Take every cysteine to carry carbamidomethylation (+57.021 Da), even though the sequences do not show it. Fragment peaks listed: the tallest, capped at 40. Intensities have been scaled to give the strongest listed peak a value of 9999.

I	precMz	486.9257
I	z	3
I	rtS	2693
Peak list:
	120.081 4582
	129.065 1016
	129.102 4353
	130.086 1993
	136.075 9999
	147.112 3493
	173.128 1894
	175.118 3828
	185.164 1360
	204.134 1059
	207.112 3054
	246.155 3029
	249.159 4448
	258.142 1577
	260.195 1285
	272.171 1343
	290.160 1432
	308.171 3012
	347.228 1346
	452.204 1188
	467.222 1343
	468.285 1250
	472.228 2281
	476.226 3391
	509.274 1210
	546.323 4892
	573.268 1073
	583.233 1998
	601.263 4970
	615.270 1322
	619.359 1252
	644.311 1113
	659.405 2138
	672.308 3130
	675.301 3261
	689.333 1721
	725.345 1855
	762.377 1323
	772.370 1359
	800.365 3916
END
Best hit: RWEEAQLGAASLK (very strong)
PTMs: none
Precursor mass error: -5.1 ppm
Explained intensity: 31%
Bond coverage: 7 of 12
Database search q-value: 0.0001
Annotation:
129.102  y1-H2O
130.086  y1-NH3
147.112  y1
260.195  y2
347.228  y3
472.228  b3
546.323  y6
644.311  a5
659.405  y7
672.308  b5
772.370  a6
800.365  b6

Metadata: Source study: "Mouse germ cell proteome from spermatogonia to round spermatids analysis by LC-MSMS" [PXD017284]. Organism of origin: Mus musculus. The sample: material: male germ cells; fraction: fraction 3. The peptides come from proteins digested with trypsin. Peptides were fragmented with HCD and the spectra were recorded on Q Exactive HF.